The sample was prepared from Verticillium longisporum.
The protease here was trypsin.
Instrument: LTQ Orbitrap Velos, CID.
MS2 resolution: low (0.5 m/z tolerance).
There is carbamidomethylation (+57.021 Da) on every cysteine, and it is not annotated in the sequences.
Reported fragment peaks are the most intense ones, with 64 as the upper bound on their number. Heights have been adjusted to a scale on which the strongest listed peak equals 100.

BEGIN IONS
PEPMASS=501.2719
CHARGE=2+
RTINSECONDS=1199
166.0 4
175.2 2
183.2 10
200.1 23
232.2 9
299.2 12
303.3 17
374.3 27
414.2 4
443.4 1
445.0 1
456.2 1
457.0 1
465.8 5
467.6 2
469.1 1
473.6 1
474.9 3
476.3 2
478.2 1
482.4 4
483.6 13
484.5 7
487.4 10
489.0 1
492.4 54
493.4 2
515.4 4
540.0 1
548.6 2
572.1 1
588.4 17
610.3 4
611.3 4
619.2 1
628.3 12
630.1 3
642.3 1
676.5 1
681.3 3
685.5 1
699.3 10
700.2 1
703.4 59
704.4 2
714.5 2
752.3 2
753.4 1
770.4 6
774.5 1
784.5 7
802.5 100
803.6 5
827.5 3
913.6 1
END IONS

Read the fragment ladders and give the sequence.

The precursor's neutral mass is 1000.529 Da, given m/z 501.2719 and charge 2+.

Take water plus a proton (19.018) as the start and read the y series from the C-terminus:
y1 175.2: +156.2 = R
y2 232.2: +57.0 = G
y3 303.3: +71.1 = A
y4 374.3: +71.0 = A
y5 487.4: +113.1 = L/I
y6 588.4: +101.0 = T
y7 703.4: +115.0 = D
y8 802.5: +99.1 = V
What remains between the final y ion and the whole peptide (MH+)? 199.0 = tentatively A + K/Q, order unknown

b ladder from the N-terminus, baseline proton = 1.007:
b2 200.1: +199.1 = tentatively A + K/Q, order unknown
b3 299.2: +99.1 = V
b4 414.2: +115.0 = D
b5 515.4: +101.2 = T
b6 628.3: +112.9 = L/I
b7 699.3: +71.0 = A
b8 770.4: +71.1 = A
b9 827.5: +57.1 = G
Remaining mass between the last b ion and MH+ - H2O: 156.0 = R

Combined: [gap 199.1]VDTLAAGR. These steps give only the mass of each gap. Mass does not tell L from I, so L stands for either.

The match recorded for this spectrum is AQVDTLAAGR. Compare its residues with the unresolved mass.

199.1 = AQ (calculated 199.096)
Whole peptide: calculated 1000.530 Da, measured 1000.529.

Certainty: 99%
Fragment assignments: 175.2 is y1 +R; 232.2 is y2 +G; 303.3 is y3 +A; 374.3 is y4 +A; 487.4 is y5 +L; 588.4 is y6 +T; 703.4 is y7 +D; 802.5 is y8 +V; 465.8 is y9++ +Q; 200.1 is b2 +AQ; 299.2 is b3 +V; 414.2 is b4 +D; 515.4 is b5 +T; 628.3 is b6 +L; 699.3 is b7 +A; 770.4 is b8 +A; 827.5 is b9 +G; 784.5 is y8-H2O; 183.2 is b2-NH3; 610.3 is b6-H2O; 611.3 is b6-NH3; 681.3 is b7-H2O; 752.3 is b8-H2O; 492.4 is precursor-H2O++; 700.2 is b7 isotope; 704.4 is y7 isotope; 803.6 is y8 isotope